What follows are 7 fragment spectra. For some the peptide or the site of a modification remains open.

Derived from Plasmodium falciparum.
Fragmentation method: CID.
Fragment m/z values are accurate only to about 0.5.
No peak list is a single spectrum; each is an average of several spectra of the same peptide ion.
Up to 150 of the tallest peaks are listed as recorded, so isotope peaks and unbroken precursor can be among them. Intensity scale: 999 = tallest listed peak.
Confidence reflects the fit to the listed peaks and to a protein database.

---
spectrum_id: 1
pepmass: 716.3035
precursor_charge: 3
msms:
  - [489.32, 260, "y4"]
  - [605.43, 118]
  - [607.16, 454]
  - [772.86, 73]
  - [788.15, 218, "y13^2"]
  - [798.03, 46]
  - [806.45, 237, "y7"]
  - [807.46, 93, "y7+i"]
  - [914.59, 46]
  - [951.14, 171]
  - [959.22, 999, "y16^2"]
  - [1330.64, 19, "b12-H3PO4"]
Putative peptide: MVVDKDNKEDS[Phospho]SDDINSR (0.70); or MVVDKDNKEDSS[Phospho]DDINSR (0.20)
Positional isomers that this scan does not fully resolve.

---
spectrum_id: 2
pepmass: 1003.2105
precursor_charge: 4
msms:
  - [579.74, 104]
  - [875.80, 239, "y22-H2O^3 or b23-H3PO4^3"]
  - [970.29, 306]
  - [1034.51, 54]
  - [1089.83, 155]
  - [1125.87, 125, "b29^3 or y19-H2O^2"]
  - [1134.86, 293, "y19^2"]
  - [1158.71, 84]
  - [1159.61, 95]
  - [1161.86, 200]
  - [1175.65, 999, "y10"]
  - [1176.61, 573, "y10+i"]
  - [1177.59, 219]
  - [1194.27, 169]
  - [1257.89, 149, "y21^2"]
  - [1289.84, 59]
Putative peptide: NDS[Phospho]IAKDSLNNDEFVENNLEKHDIPLNTNNEFAR (0.30); or NDSIAKDS[Phospho]LNNDEFVENNLEKHDIPLNTNNEFAR (0.30)
Positional isomers that this scan does not fully resolve.

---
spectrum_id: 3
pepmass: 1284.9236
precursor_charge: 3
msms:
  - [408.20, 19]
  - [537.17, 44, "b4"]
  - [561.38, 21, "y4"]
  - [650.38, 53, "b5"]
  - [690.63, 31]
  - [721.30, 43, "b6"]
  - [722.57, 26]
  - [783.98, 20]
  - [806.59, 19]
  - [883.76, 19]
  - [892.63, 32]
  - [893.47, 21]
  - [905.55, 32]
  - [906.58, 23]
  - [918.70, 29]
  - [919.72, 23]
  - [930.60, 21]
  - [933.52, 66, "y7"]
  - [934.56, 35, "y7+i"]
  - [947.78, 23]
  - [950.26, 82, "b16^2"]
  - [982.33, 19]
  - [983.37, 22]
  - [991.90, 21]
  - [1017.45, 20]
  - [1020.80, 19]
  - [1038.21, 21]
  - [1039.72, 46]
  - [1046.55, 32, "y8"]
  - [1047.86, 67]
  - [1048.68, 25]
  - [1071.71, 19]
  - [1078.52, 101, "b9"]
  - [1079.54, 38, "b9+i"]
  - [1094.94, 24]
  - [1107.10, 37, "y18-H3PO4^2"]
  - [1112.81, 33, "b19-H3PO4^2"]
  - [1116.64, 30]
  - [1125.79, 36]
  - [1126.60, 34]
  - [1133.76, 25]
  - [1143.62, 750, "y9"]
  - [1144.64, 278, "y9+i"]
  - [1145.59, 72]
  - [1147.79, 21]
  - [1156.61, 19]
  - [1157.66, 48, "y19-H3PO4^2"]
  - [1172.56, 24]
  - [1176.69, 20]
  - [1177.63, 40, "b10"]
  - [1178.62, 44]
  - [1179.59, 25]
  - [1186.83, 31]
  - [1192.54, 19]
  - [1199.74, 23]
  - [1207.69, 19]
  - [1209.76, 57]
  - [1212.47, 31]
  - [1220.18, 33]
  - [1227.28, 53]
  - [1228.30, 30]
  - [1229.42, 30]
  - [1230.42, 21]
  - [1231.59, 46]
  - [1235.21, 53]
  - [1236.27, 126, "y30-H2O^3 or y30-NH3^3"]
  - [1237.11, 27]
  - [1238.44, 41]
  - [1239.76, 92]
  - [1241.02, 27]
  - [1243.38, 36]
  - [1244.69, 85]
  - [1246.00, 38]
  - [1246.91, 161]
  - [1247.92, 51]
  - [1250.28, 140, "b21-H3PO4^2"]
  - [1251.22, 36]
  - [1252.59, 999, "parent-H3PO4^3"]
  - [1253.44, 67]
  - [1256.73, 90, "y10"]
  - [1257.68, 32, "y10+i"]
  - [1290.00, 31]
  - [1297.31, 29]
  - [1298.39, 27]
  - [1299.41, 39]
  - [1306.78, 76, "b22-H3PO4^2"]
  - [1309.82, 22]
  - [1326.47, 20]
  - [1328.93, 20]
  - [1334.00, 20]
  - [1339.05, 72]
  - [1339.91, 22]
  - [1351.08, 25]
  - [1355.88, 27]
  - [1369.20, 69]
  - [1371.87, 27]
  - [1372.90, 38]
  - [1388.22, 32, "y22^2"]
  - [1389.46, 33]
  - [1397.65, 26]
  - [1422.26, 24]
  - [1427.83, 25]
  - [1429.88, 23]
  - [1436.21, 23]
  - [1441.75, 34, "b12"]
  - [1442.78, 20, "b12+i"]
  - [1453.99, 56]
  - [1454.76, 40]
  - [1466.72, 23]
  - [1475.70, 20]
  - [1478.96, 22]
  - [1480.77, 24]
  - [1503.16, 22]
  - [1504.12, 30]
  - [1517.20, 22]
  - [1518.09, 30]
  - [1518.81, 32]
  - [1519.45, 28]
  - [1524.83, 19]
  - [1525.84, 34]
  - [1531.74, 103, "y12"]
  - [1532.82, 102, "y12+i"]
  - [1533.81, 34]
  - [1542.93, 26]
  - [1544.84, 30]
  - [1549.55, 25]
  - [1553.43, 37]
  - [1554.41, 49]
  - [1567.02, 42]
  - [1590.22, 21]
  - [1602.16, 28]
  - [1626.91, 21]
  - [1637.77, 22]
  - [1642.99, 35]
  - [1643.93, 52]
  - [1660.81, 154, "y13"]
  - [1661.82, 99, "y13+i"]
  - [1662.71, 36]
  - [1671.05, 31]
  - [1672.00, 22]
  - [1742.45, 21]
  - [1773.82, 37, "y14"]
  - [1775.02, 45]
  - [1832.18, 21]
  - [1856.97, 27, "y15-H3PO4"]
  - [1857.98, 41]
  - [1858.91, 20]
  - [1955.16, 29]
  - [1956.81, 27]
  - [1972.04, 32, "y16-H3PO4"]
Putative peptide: [Acetyl]-SEYDIAKNDVTYTKLDT[Phospho]IEC[Carbamidomethyl]DIPINEELSWR (0.85); or [Acetyl]-SEYDIAKNDVTYT[Phospho]KLDTIEC[Carbamidomethyl]DIPINEELSWR (0.10)
Positional isomers that this scan does not fully resolve.
Chemical formula: C165H255N40O62PS; Cleavages seen: 15 of 30

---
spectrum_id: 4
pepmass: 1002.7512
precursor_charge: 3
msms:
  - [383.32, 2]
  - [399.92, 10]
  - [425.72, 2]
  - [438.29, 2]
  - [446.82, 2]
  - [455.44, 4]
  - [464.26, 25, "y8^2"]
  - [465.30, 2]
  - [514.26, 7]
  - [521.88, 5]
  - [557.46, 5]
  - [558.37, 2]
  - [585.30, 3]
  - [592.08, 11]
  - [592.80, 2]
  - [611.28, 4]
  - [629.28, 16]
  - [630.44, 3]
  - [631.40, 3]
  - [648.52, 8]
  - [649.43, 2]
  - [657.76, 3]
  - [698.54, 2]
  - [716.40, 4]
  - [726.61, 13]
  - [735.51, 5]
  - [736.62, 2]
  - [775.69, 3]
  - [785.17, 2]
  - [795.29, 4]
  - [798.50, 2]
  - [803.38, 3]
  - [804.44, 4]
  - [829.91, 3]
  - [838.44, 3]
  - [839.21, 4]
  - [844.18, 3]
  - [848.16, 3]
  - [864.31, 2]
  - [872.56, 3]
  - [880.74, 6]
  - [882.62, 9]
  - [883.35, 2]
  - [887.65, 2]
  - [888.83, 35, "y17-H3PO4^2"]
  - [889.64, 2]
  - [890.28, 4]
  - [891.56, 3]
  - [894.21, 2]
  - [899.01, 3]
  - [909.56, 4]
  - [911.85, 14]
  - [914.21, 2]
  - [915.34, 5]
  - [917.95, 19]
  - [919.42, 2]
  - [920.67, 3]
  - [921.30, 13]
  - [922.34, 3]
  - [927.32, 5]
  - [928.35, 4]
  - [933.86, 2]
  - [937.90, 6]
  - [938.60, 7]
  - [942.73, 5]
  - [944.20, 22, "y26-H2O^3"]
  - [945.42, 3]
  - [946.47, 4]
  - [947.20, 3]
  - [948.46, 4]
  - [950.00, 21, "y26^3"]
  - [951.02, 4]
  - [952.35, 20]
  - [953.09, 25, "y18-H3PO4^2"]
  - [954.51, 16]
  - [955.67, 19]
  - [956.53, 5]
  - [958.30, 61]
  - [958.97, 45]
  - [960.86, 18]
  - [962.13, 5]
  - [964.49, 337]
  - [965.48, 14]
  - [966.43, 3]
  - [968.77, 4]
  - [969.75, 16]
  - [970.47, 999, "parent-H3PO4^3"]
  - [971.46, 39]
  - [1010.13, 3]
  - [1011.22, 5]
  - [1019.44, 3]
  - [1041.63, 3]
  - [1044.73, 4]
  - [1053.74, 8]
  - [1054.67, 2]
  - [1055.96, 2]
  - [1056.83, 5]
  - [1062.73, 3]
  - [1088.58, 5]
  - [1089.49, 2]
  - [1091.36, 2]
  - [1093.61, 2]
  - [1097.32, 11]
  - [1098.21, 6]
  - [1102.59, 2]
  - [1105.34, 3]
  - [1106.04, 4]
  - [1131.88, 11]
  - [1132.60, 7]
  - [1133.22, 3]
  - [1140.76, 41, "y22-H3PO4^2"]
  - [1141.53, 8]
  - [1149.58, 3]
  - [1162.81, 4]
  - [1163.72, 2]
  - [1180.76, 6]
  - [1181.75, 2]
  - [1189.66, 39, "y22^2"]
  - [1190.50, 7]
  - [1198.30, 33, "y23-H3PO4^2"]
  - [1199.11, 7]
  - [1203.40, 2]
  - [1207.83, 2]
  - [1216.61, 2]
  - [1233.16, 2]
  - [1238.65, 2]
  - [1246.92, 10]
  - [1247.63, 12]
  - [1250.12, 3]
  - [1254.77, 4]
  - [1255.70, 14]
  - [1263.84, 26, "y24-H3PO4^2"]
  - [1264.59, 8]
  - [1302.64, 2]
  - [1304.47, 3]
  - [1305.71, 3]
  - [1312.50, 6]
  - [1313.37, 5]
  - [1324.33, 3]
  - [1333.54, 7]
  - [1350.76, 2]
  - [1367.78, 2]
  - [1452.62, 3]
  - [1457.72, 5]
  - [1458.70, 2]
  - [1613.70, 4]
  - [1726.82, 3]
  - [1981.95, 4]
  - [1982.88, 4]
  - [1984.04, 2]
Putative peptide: GTSHMDSSSNQTSHGVIS[Phospho]ADEGRGEHSR (0.40); or GTSHMDSSSNQTS[Phospho]HGVISADEGRGEHSR (0.15); or GTSHMDSSSNQT[Phospho]SHGVISADEGRGEHSR (0.10); or GTSHMDSSSNQTSHGVISADEGRGEHS[Phospho]R (0.05)
Positional isomers that this scan does not fully resolve.

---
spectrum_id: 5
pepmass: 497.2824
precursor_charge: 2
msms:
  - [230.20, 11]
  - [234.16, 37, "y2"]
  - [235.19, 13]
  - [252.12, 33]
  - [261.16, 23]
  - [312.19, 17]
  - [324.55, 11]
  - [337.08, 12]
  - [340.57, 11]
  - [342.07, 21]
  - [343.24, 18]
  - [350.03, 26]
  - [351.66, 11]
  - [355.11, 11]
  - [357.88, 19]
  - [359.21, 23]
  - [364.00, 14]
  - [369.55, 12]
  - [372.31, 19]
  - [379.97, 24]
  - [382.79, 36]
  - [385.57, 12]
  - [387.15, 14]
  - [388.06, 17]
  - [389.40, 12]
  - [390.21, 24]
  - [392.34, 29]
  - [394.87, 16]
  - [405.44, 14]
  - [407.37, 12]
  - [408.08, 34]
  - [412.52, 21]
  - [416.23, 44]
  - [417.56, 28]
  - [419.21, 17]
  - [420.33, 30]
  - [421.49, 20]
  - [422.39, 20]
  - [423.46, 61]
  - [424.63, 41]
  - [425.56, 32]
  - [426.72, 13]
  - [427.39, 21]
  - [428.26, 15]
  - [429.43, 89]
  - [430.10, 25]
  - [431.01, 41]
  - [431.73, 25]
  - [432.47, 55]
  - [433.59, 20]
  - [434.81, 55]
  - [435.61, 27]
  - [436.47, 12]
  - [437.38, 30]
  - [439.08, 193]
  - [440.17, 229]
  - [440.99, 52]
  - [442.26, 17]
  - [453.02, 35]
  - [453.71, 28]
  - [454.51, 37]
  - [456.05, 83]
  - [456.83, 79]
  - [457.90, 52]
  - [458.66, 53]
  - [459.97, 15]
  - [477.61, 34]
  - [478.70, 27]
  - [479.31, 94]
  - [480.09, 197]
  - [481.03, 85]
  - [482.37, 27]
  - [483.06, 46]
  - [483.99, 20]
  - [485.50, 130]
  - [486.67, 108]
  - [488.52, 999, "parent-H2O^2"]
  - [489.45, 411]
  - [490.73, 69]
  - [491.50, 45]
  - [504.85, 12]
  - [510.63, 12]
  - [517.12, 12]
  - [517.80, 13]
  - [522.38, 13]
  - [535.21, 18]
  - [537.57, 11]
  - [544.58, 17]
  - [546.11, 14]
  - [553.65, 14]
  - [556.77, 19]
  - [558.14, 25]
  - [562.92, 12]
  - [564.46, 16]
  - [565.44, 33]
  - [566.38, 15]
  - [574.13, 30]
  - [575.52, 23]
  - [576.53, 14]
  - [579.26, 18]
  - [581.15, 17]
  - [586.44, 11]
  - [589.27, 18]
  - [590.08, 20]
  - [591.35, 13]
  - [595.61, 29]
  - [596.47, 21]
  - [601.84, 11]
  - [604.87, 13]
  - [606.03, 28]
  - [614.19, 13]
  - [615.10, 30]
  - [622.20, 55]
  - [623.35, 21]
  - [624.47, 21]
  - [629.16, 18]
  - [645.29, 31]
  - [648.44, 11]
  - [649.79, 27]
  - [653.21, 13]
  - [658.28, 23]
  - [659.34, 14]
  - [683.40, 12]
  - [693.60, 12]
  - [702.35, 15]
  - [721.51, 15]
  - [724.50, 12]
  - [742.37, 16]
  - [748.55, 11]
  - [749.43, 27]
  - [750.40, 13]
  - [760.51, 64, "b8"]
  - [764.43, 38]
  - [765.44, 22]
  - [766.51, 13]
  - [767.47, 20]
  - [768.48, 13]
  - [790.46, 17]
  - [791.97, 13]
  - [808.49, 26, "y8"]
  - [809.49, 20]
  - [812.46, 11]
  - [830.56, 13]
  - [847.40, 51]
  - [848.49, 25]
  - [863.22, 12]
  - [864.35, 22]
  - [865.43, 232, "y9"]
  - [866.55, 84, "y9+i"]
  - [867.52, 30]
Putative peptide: KGSVSSTISK (0.95)
Chemical formula: C41H76N12O16; Cleavages seen: 3 of 9

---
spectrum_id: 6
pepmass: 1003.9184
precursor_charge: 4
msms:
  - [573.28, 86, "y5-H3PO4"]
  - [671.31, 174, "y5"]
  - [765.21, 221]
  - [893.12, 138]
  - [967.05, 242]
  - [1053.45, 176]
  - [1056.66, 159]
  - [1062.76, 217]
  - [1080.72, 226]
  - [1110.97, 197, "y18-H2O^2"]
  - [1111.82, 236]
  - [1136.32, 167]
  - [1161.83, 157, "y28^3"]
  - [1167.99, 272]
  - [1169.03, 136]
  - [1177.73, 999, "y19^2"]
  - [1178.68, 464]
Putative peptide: WLTEEEKDQEEEIDELDDTEEKNIS[Phospho]DVS[Phospho]DIEK (0.20); or WLT[Phospho]EEEKDQEEEIDELDDTEEKNISDVS[Phospho]DIEK (0.10); or WLTEEEKDQEEEIDELDDT[Phospho]EEKNISDVS[Phospho]DIEK (0.10); or WLT[Phospho]EEEKDQEEEIDELDDTEEKNIS[Phospho]DVSDIEK (0.05)
Positional isomers that this scan does not fully resolve.

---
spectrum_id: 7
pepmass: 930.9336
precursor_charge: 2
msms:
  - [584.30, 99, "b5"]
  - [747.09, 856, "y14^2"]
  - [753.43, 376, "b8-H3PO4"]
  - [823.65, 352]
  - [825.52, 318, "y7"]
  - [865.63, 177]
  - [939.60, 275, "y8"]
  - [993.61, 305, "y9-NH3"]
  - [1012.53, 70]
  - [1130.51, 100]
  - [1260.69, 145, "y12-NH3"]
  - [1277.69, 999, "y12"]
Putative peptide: S[Phospho]NSTNPAVANHVNNLTK (0.40); or SNS[Phospho]TNPAVANHVNNLTK (0.40); or SNST[Phospho]NPAVANHVNNLTK (0.05)
Positional isomers that this scan does not fully resolve.